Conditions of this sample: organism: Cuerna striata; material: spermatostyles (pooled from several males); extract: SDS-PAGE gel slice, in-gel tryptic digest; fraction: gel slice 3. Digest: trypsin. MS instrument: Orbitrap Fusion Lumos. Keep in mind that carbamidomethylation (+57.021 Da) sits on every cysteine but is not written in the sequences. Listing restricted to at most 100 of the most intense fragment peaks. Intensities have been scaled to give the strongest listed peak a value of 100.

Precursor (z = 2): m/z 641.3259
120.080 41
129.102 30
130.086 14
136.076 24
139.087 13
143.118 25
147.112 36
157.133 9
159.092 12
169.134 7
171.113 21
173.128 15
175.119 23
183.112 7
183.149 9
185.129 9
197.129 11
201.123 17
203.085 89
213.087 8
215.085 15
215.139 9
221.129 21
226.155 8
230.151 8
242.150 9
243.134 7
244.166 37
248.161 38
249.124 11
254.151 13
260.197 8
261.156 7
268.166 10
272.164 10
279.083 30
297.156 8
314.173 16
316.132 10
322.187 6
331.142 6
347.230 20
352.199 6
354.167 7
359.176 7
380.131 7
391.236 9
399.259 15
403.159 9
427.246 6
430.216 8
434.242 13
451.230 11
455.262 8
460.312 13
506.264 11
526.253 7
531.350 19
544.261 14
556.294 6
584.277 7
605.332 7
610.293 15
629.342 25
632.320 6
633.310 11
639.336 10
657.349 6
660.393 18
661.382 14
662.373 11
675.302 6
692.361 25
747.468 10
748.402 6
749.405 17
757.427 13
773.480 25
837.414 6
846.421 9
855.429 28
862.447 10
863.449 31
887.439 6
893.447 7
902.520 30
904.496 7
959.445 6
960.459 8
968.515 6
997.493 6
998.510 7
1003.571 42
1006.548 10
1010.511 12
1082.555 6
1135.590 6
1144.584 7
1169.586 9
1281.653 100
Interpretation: M(ox)MTELEALVTK
How sure: 65%
Lower-ranked matches: MM(ox)TELEALVTK, 30%
Observed mass: 1280.637 Da
What each peak is (first sequence): 147.112 [y1]; 248.161 [y2]; 347.230 [y3]; 460.312 [y4]; 531.350 [y5]; 660.393 [y6]; 773.480 [y7]; 902.520 [y8]; 1003.571 [y9]; 279.083 [b2]; 380.131 [b3]; 129.102 [y1-H2O]; 130.086 [y1-NH3]; 230.151 [y2-H2O]; 322.187 [y6-NH3^2]; 215.085 [b2-CH4SO]; 316.132 [b3-CH4SO]; 632.320 [parent-H2O^2]; 1281.653 [parent]; 314.173 [internal-LEA]